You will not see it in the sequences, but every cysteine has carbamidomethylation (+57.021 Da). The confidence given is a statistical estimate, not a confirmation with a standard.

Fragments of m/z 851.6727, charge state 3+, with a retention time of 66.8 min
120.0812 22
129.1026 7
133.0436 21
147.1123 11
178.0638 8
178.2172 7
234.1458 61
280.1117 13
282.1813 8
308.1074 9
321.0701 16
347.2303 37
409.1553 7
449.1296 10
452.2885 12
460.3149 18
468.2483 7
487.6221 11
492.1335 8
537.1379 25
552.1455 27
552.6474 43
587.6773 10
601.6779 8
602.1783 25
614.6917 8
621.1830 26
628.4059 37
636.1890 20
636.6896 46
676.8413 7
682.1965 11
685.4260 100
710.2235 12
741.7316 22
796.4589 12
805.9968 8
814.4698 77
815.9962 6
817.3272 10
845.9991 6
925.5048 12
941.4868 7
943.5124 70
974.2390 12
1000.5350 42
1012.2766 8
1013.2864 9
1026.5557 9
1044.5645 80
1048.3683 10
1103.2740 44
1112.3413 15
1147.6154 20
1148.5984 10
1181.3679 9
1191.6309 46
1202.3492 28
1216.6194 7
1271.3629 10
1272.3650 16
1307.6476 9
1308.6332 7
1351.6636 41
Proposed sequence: CCQSQEQEVCFTEEGPALISK with an iron(III) ion in place of three protons (+52.911 Da); the site is not settled (90%)
Peak labels: 147.1123: y1 | 234.1458: y2 | 347.2303: y3 | 460.3149: y4 | 628.4059: y6 | 685.4260: y7 | 814.4698: y8 | 943.5124: y9 | 1044.5645: y10 | 1191.6309: y11 | 1351.6636: y12 | 321.0701: b2 | 449.1296: b3 | 974.2390: b7 | 1103.2740: b8 | 1202.3492: b9 | 129.1026: y1-H2O | 796.4589: y8-H2O | 925.5048: y9-H2O | 1026.5557: y10-H2O | 133.0436: a1 | 845.9991: precursor-NH3^3+ | 280.1117: int CF-CO | 282.1813: int PAL | 308.1074: int CF | 409.1553: int CFT | 120.0812: immonium F

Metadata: The enzyme used for digestion was trypsin. The spectra come from Orbitrap Fusion Lumos, and fragmentation was by HCD.